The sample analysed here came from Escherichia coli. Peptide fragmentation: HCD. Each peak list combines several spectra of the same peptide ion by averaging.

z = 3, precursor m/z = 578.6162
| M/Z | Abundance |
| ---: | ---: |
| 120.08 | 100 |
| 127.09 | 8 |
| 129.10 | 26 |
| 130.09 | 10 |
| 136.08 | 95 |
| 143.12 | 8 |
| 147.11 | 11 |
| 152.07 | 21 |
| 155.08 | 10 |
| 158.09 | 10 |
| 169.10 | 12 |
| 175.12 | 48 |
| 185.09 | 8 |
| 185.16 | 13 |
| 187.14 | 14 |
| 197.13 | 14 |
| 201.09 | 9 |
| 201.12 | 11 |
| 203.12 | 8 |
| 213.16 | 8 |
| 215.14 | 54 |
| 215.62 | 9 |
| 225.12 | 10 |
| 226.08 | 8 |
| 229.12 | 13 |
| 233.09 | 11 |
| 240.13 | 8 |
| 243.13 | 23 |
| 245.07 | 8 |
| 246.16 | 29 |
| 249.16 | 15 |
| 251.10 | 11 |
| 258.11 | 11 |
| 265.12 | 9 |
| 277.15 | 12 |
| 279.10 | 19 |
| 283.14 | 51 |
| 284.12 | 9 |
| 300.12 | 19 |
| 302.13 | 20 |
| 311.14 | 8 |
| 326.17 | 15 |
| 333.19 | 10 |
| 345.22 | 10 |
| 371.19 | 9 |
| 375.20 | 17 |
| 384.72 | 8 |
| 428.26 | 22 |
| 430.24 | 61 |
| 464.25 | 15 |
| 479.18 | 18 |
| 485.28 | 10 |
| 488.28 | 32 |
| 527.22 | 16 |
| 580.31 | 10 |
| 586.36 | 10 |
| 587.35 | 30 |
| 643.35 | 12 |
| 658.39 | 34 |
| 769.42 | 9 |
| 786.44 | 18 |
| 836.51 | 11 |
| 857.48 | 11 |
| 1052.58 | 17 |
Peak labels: y_1 +R (175.12), y_2 +A (246.16), y_3 +E (375.20), y_4 +I (488.28), y_5 +V (587.35), y_6 +A (658.39), y_7 +Q (786.44), y_8 +A (857.48), b_2 +YD (279.10), b_4 +EA (479.18), y_1-NH3 (158.09), y_7-NH3 (769.42), y_7-H2O++ (384.72), a_2 (251.10), int(SN(deam)V-H2O) (284.12), int(PSN(deam)) (300.12), int(SN(deam)V) (302.13), imm Y (136.08)
Peptide: YDEAPSN(deam)VAQAVIEAR, 0.99
Chemical formula: C74H116N20O28; Explained intensity: 36%; Species: Escherichia coli